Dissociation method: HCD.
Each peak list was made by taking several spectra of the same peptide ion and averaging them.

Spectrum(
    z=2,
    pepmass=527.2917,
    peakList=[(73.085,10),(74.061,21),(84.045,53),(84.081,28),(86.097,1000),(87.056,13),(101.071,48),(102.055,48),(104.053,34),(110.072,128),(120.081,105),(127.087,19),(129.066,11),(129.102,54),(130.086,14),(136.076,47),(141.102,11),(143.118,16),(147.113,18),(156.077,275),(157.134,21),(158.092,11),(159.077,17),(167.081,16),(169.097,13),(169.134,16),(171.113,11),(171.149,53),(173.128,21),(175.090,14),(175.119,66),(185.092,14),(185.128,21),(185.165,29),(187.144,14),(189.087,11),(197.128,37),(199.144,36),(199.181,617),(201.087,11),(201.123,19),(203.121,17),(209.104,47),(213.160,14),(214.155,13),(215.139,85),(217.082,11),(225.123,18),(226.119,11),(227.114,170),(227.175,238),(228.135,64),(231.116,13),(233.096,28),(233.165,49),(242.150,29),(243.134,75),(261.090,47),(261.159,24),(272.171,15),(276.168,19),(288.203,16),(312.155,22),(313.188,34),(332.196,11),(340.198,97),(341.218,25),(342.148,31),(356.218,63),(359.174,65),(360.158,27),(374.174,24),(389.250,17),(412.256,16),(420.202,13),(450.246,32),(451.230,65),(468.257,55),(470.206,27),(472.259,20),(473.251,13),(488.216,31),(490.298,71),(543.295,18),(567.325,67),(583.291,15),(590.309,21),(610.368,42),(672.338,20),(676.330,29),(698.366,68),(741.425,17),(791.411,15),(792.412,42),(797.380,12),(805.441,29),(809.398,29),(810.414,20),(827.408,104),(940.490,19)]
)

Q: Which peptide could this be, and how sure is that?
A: LLEMVQLAH (99%)

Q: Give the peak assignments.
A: y1 156.077 | y2 227.114 | y3 340.198 | y4 468.257 | y5 567.325 | y6 698.366 | y7 827.408 | y8 940.490 | b2 227.175 | b3 356.218 | y2-H2O 209.104 | y4-H2O 450.246 | y4-NH3 451.230 | y4-NH3++ 226.119 | y7-H2O 809.398 | a2 199.181 | internal LA-CO 157.134 | internal LA 185.128 | internal MV-CO 203.121 | internal QL-CO 214.155 | internal LE-CO 215.139 | internal LE-H2O 225.123 | internal VQ 228.135 | internal MV 231.116 | internal EM-CO 233.096 | internal QL 242.150 | internal LE 243.134 | internal EM 261.090 | internal QLA 313.188 | internal VQL 341.218 | internal EMV-H2O 342.148 | internal MVQ 359.174 | internal EMV 360.158 | internal LEM 374.174 | internal VQLA 412.256 | internal MVQL 472.259 | internal EMVQ 488.216 | imm(E-H2O) 84.045 | imm(L/I) 86.097 | imm(Q) 101.071 | imm(E) 102.055 | imm(M) 104.053 | imm(H) 110.072 | y7-H2O M+1 810.414

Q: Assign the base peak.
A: The peak at m/z 86.097 belongs to imm(L/I), i.e. the immonium ion of leucine or isoleucine.

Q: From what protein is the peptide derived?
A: Sulfate/thiosulfate import ATP-binding protein CysA (cysA, P16676), residues 120 to 128.